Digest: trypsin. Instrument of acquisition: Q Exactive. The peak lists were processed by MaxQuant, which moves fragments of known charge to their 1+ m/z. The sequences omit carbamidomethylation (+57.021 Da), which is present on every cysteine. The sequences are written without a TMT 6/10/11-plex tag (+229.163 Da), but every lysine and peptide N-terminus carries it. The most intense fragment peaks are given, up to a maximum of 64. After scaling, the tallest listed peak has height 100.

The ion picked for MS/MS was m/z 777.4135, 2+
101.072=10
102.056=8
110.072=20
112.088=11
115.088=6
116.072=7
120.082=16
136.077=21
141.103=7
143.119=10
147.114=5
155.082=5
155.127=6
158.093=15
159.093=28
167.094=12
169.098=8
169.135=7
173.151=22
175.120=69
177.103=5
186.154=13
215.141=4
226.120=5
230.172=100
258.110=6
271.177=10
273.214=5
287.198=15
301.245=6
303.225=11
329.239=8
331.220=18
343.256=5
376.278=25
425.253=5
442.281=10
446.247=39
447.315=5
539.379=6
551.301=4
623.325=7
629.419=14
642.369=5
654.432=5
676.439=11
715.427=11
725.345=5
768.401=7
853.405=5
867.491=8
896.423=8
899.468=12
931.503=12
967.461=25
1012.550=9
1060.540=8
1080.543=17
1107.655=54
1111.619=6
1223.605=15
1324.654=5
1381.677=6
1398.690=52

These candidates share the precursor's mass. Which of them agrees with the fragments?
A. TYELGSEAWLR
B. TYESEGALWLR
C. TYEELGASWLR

B: TYESEGALWLR. Compare the matched b and y ions: 7 for A, 10 for B and 7 for C.

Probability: 99%
Fragment assignments:
  175.120 y1
  715.427 y6
  931.503 y8
  1060.540 y9
  1223.605 y10
  331.220 b1
  623.325 b3
  896.423 b6
  967.461 b7
  1080.543 b8
  158.093 y1-17
  271.177 y2-17
  303.225 a1
  768.401 precursor-18^2
  258.110 internal EGA
  102.056 imm(E)
  112.088 imm(R-17)
  136.077 imm(Y)
  159.093 imm(W)
  230.172 tag ion